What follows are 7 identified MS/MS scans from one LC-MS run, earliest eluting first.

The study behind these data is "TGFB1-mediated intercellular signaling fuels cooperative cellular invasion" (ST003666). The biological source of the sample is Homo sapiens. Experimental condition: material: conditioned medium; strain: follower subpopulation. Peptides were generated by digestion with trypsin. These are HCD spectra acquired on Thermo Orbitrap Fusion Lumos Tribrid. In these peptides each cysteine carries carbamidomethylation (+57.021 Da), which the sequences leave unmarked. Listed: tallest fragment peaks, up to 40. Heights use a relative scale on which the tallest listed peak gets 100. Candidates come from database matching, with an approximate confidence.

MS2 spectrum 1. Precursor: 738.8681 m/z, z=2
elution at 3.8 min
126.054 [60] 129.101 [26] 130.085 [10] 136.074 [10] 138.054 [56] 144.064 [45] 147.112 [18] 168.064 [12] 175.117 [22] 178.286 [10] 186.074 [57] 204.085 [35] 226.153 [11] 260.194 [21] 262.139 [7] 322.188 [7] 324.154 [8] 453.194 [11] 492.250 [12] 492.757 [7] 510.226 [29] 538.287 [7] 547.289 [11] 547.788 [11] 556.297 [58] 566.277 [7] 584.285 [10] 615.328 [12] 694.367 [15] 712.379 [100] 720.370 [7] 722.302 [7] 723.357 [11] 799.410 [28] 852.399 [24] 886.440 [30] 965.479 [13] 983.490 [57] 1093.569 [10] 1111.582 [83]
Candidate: KPSSPPEELK and O-linked sugar of composition HexNAc1Hex1 (+365.132 Da), position not fixed by the fragments
Estimated confidence: highly likely, 90%
Annotated peaks: y1 +K = 147.112, y2 +L = 260.194, y5 +PEE = 615.328, y6 +P = 712.379, y7 +S = 799.410, y8 +S = 886.440, y9 +P = 983.490, y9²⁺ = 492.250, b2 +KP = 226.153, b7 = 723.357, b8 +E = 852.399, b9 +L = 965.479, y1-H2O = 129.101, y1-NH3 = 130.085, y6-H2O = 694.367, HexNAc fragment = 138.054, HexNAc fragment = 144.064, HexNAc-2H2O = 168.064, HexNAc-H2O = 186.074, HexNAc = 204.085, Y0²⁺ = 556.297, Y0 = 1111.582, PPE internal = 324.154, PPEE internal = 453.194, PPEEL internal = 566.277

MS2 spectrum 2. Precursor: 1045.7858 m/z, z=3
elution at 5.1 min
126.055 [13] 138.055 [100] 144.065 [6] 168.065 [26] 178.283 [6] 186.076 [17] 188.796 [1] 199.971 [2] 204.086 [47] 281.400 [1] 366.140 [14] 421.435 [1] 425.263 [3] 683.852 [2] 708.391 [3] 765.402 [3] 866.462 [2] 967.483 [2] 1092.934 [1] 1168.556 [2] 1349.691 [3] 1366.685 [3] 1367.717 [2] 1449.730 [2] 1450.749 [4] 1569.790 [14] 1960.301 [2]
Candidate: VVNSTTGPGEHLR carrying about 1769 Da of N-glycan of unsettled composition
Estimated confidence: highly likely, 90%
Annotated peaks: y3 +HLR = 425.263, y6 +PGE = 708.391, y7 +G = 765.402, y8 +T = 866.462, y9 +T = 967.483, y11 +NS = 1168.556, HexNAc fragment = 138.055, HexNAc fragment = 144.065, HexNAc-2H2O = 168.065, HexNAc-H2O = 186.076, HexNAc = 204.086, HexHexNAc = 366.140, Y0²⁺ = 683.852, Y0 = 1366.685, Y1 = 1569.790

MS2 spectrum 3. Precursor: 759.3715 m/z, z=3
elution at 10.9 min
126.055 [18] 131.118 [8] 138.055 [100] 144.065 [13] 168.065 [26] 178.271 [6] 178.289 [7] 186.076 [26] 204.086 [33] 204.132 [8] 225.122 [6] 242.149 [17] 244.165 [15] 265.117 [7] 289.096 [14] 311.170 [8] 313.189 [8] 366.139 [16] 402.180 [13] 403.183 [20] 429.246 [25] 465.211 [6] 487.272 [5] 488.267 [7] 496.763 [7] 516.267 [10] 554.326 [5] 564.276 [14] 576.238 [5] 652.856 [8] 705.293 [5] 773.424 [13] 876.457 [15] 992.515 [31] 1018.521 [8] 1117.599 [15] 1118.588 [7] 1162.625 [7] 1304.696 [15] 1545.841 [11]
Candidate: LQAAGLPHT[+730.2644]EVPQGK
Estimated confidence: highly likely, 90%
Organism: Homo sapiens
Annotated peaks: y2 +GK = 204.132, y4 +PQ = 429.246, y9 = 992.515, y9²⁺ = 496.763, y11 +GL = 1162.625, y13 +AA = 1304.696, y13²⁺ = 652.856, b2 +LQ = 242.149, b3 +A = 313.189, b6 +AGL = 554.326, b10 = 1018.521, b11 +V = 1117.599, b2-NH3 = 225.122, HexNAc fragment = 138.055, HexNAc fragment = 144.065, HexNAc-2H2O = 168.065, HexNAc-H2O = 186.076, HexNAc = 204.086, HexHexNAc = 366.139, Y0²⁺ = 773.424, Y0 = 1545.841, PHTE internal = 465.211, PHTEV internal = 564.276

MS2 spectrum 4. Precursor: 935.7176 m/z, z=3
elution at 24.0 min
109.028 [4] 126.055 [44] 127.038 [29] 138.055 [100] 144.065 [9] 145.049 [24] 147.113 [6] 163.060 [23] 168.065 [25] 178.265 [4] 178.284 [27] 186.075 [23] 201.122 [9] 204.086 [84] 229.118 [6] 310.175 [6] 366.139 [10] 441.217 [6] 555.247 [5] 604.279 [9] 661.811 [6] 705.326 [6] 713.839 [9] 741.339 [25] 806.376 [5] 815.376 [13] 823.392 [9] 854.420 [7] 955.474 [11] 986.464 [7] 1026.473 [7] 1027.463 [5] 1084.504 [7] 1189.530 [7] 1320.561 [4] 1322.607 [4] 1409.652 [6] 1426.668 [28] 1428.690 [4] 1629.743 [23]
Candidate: DLN[+1378.4757]ETIHYMYK
Estimated confidence: highly likely, 90%
Organism: Homo sapiens
Annotated peaks: y1 +K = 147.113, y2 +Y = 310.175, y3 +M = 441.217, y4 +Y = 604.279, y5 +H = 741.339, y6 +I = 854.420, y7 +T = 955.474, y8 +E = 1084.504, b2 +DL = 229.118, b7 = 823.392, b8 +Y = 986.464, b5-H2O = 555.247, b7-NH3 = 806.376, a2 = 201.122, HexNAc fragment = 138.055, HexNAc fragment = 144.065, HexNAc-2H2O = 168.065, HexNAc-H2O = 186.075, HexNAc = 204.086, HexHexNAc = 366.139, Y0²⁺ = 713.839, Y1²⁺ = 815.376, Y0 = 1426.668, Y1 = 1629.743

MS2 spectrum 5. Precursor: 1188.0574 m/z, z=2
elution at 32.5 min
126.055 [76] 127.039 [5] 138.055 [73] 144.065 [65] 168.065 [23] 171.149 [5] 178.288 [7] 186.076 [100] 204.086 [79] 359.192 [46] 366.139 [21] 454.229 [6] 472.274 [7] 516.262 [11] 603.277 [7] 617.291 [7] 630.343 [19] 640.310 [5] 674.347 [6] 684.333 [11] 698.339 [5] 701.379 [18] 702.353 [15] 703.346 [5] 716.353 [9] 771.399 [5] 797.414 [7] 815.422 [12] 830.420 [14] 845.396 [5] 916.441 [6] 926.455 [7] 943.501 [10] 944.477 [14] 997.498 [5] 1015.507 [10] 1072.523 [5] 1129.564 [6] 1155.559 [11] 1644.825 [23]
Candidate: VVTDTWLEAGTIPDK, carrying O-linked sugar of composition HexNAc2Hex2 (+730.264 Da) at an undetermined site
Estimated confidence: highly likely, 90%
Annotated peaks: y3 +PDK = 359.192, y4 +I = 472.274, y6 +GT = 630.343, y7 +A = 701.379, y8 +E = 830.420, y9 +L = 943.501, b5 = 516.262, b6 +W = 702.353, b7 +L = 815.422, b8 +E = 944.477, b9 +A = 1015.507, b10 +G = 1072.523, b6-H2O = 684.333, b7-H2O = 797.414, b8-H2O = 926.455, b9-H2O = 997.498, b11-H2O = 1155.559, a2 = 171.149, a6 = 674.347, HexNAc fragment = 138.055, HexNAc fragment = 144.065, HexNAc-2H2O = 168.065, HexNAc-H2O = 186.076, HexNAc = 204.086, HexHexNAc = 366.139, Y0 = 1644.825

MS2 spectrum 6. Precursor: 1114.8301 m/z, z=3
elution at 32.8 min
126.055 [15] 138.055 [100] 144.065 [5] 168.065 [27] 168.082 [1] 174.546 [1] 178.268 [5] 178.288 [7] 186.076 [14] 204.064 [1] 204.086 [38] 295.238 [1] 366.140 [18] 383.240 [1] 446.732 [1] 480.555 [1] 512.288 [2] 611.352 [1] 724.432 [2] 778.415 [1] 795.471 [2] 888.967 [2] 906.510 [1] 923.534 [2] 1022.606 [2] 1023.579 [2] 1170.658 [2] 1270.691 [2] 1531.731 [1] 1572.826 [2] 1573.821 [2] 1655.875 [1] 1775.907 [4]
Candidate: TNSTFVQALVEHVK with an N-glycan of about 1769 Da, composition not settled, taking the precursor as the M+1 isotope peak
Estimated confidence: highly likely, 90%
Annotated peaks: y3 +HVK = 383.240, y4 +E = 512.288, y5 +V = 611.352, y6 +L = 724.432, y7 +A = 795.471, y8 +Q = 923.534, y9 +V = 1022.606, y11 +TF = 1270.691, y8-NH3 = 906.510, HexNAc fragment = 138.055, HexNAc fragment = 144.065, HexNAc-2H2O = 168.065, HexNAc-H2O = 186.076, HexNAc = 204.086, HexHexNAc = 366.140, Y0 = 1572.826, Y1 = 1775.907, Y0 iso1 = 1573.821

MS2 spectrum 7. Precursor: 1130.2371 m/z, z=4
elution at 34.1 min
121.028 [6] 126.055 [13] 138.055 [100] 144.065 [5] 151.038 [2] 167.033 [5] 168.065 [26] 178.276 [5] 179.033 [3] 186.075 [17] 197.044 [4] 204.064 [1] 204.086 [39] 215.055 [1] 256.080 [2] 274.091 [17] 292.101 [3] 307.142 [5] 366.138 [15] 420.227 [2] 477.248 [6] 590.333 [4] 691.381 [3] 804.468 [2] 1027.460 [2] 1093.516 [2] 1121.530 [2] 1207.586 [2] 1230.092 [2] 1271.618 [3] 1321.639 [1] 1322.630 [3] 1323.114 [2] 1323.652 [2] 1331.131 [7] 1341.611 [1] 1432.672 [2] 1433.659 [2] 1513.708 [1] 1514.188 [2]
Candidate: RLNLTHCQDINECLTLGLCK with an N-glycan of about 2060 Da, composition not settled
Estimated confidence: highly likely, 90%
Annotated peaks: y2 +CK = 307.142, y3 +L = 420.227, y4 +G = 477.248, y5 +L = 590.333, y6 +T = 691.381, y7 +L = 804.468, y10 +NEC = 1207.586, b9-NH3 = 1121.530, HexNAc fragment = 138.055, HexNAc fragment = 144.065, HexNAc-2H2O = 168.065, HexNAc-H2O = 186.075, HexNAc = 204.086, NeuAc-H2O = 274.091, NeuAc = 292.101, HexHexNAc = 366.138, Y1²⁺ = 1331.131, Y2²⁺ = 1432.672, Y3²⁺ = 1513.708